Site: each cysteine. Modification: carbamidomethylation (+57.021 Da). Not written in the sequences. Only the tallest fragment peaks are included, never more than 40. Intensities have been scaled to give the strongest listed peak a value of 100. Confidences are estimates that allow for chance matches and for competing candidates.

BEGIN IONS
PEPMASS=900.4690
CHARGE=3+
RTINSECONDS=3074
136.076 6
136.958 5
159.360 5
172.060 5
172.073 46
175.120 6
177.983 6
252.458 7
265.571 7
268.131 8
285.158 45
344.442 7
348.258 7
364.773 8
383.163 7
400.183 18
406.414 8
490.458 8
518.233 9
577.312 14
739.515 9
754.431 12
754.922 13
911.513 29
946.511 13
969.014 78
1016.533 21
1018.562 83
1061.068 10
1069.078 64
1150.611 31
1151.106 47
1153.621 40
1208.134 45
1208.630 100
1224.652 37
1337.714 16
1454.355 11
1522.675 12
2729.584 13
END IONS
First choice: NGLDYTVDSNLGIIAHAGQGVSQTLR
Certainty: near certain, 99%
Other candidates: nothing close
Modifications: none
Formula: C115H187N35O40
Theoretical neutral mass: 2698.3675 Da
Bonds covered: 13 of 25
Source protein: LIM/homeobox protein Lhx4 (LHX4, Q969G2)
Residues: 328-353
Protein's organism: Homo sapiens
Measured neutral mass: 2698.385 Da
Residues whose order the peaks leave open: N1-G2, S9-L11, G12-I13, A17-L25
Assignments: y1 (175.120) | y10 (1016.533) | y11 (1153.621) | y11²⁺ (577.312) | y12 (1224.652) | y13 (1337.714) | y15²⁺ (754.431) | y18²⁺ (911.513) | y19²⁺ (969.014) | y20²⁺ (1018.562) | y21²⁺ (1069.078) | y22²⁺ (1150.611) | y23²⁺ (1208.134) | b2 (172.073) | b3 (285.158) | b4 (400.183) | b3-NH3 (268.131) | b4-NH3 (383.163) | Y immonium (136.076) | y22²⁺ iso1 (1151.106) | y23²⁺ iso1 (1208.630)

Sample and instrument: Species sampled: Homo sapiens. Method used for fragmentation: HCD.